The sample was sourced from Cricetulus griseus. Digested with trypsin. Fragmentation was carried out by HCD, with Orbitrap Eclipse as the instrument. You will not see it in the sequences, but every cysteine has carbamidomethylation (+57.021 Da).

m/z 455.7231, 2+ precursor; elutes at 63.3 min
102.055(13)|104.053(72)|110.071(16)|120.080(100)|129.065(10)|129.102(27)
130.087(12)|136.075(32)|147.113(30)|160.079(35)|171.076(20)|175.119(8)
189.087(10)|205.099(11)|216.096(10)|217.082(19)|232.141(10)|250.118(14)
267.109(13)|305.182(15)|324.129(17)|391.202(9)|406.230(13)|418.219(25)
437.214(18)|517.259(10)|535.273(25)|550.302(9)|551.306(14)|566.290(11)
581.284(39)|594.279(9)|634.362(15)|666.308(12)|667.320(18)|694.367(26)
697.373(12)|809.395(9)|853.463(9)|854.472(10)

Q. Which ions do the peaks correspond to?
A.
ion	m/z
y1 +R	175.119
y2 +G	232.141
y3 +W	418.219
y4 +Y	581.284
y5 +L	694.367
y6 +D	809.395
b2 +TD	217.082
a2	189.087
Y immonium	136.075

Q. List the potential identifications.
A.
- TDLYWGR | 0.99
Likely also present: EHGLIFMETSAK (3+, m/z 454.89): y1 147.113, b2 267.109, y3 305.182, b3 324.129, y4 406.230, b4 437.214, y5 535.273, b5 550.302, y6 666.308